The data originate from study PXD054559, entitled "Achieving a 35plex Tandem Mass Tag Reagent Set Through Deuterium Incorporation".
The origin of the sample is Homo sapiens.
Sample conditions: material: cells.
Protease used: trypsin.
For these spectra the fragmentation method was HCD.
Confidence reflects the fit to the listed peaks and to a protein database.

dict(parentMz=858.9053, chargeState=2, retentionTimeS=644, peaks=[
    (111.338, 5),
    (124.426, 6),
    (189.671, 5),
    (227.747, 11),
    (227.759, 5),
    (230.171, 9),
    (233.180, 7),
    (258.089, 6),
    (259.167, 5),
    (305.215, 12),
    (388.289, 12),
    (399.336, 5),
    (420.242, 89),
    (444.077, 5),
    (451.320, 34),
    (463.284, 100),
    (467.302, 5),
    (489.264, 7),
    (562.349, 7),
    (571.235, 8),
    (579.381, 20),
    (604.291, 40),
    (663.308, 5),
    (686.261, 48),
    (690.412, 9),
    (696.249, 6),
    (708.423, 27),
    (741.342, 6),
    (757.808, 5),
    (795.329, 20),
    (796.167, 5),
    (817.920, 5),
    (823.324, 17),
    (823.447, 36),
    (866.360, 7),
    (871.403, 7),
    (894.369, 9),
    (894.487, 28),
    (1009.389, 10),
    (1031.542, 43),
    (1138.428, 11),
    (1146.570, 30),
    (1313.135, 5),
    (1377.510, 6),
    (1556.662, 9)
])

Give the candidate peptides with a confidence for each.
(tmtpro)-DC(triox)DHADEQK(tmtpro), 0.90

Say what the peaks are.
420.242 b1+, 686.261 b3+, 1031.542 y6+, 823.447 y4+, 451.320 y1+, 1146.570 y7+, 894.487 y5+, 708.423 y3+, 579.381 y2+, 795.329 a4+, 823.324 b4+, 305.215 intact tag, 1138.428 b7+, 1009.389 b6+, 894.369 b5+, 690.412 y3-H2O+, 571.235 b2+, 562.349 y2-NH3+, 866.360 a5+